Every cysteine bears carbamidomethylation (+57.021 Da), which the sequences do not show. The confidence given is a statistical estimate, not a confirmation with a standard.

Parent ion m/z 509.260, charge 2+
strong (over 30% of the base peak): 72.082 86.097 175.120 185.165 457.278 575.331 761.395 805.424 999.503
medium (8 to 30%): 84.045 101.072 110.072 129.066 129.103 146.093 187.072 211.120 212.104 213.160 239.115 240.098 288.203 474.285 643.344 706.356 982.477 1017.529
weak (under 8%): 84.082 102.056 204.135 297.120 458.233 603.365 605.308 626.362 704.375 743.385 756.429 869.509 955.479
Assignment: QQGETWLR (prob. 0.99)
Modified residues: none
Chemical formula: C44H68N14O14
Theoretical neutral mass: 1016.5039 Da
Intensity explained: 41%
From protein: UDP-N-acetylmuramoylalanine--D-glutamate ligase (murD, A0A7H8U8Y2)
Protein positions: 243-250
Residues the ladder does not order: none
Peak labels:
84.05  immonium E-H2O
86.10  immonium L/I
101.07  a(1)
102.06  immonium E
175.12  y(1)
239.12  b(2)-H2O
240.10  b(2)-NH3
288.20  y(2)
297.12  b(3)-NH3
474.29  y(3)
575.33  y(4)
704.38  y(5)
743.39  y(6)-H2O
761.40  y(6)

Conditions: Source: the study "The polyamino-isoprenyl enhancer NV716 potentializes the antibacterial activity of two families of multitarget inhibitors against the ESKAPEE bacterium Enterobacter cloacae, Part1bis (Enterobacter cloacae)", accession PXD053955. The sample under study is from Enterobacter cloacae. Enzyme: trypsin. Data were collected on Q Exactive Plus. Processing: isotope clusters collapsed and converted to charge 1; other peaks left as measured.